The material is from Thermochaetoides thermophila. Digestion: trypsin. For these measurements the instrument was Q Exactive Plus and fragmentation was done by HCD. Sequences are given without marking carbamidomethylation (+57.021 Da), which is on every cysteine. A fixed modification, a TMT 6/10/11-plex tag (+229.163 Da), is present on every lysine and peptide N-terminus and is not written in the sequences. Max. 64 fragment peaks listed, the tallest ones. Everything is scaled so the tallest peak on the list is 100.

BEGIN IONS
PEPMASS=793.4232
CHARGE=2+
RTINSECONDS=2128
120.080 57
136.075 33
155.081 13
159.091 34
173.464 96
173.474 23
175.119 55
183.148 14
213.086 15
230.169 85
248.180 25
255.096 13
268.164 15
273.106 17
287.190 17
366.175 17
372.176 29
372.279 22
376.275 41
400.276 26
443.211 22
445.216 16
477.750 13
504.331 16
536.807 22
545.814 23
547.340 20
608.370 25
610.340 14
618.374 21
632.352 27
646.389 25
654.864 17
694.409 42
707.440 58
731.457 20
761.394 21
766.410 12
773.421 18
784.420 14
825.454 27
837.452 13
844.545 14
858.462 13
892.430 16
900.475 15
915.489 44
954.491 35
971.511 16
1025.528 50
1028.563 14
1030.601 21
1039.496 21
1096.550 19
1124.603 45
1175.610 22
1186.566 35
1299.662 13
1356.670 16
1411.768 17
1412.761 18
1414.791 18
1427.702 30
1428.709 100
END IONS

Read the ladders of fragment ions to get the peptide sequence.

The neutral mass calculated from the precursor m/z 793.4232 and charge 2+ is 1584.832 Da.

y ions, from the C-terminus, starting at water plus a proton (19.018):
y1 175.119: +156.101 = R
y(n) 632.352: +457.233 = a gap of unknown composition
y(n) 761.394: +129.042 = E
y(n) 892.430: +131.036 = M
y(n) 1039.496: +147.066 = F
y(n) 1186.566: +147.070 = F
y(n) 1299.662: +113.096 = L/I
What is left from the last y ion to MH+: 286.18 = G with the terminal +229.16

We read the b series from the N-terminus, starting from a proton (1.007):
b1 287.190: +286.183 = G with the terminal +229.16
b2 400.276: +113.086 = L/I
b3 547.340: +147.064 = F
b4 694.409: +147.069 = F
b5 825.454: +131.045 = M
b6 954.491: +129.037 = E
b7 1025.528: +71.037 = A
b8 1124.603: +99.075 = V
The whole peptide (MH+ - H2O) lies 443.23 above the last b ion, matching a gap of unknown composition

The complement of y 175.119 lies 287.12 from b 1124.603: possibly M + R, or T + W (order not shown)

These steps get as far as GLFFMEAV(287.12 Da)R, leaving the gaps open. Read L as L or I.

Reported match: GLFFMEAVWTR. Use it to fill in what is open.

WT accounts for the 287.12 gap (calc. 287.127).
Calculated mass 1584.833 Da; observed 1584.832 Da.

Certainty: 99%
Explained peaks: 175.119 (y1); 632.352 (y5); 761.394 (y6); 892.430 (y7); 1039.496 (y8); 1186.566 (y9); 1299.662 (y10); 287.190 (b1); 400.276 (b2); 547.340 (b3); 694.409 (b4); 825.454 (b5); 954.491 (b6); 1025.528 (b7); 1124.603 (b8); 445.216 (y3-NH3); 372.279 (a2); 784.420 (p-H2O++); 120.080 (F immonium); 159.091 (W immonium); 230.169 (whole tag)